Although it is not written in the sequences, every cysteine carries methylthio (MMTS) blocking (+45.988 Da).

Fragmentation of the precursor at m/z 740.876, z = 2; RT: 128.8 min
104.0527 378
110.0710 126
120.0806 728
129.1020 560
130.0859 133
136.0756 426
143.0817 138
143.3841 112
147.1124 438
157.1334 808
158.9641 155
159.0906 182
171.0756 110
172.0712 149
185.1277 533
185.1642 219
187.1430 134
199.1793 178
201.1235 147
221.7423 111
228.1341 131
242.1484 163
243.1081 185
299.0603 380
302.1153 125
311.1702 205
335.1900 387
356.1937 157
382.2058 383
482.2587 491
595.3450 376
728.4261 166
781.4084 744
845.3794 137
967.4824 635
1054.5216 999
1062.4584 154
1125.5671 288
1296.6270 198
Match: LAGNASWGEIFSTK
Confidence: likely, 75%
Lower-ranked matches: LAGNASWGELFSTK [long shot, 25%]
The I/L forms fit the peaks equally well.
Annotated peaks for the first candidate:
immonium F	120.0806
y1-H2O	129.1020
y1-NH3	130.0859
y1	147.1124
a2	157.1334
immonium W	159.0906
int. GN	172.0712
b2	185.1277
b3	242.1484
int. AGN	243.1081
y3	335.1900
b4	356.1937
y7-H2O++	382.2058
y4	482.2587
y5	595.3450
y7	781.4084
y8	967.4824
y9	1054.5216
y10	1125.5671
y12	1296.6270

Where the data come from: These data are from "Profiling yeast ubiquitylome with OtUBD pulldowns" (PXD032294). Sample species: Saccharomyces cerevisiae. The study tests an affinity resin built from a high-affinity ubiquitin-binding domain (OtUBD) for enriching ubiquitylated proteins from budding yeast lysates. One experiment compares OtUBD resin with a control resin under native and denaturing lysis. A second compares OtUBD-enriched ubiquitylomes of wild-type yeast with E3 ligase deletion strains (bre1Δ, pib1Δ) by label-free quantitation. Enzyme: trypsin. MS used: Q Exactive.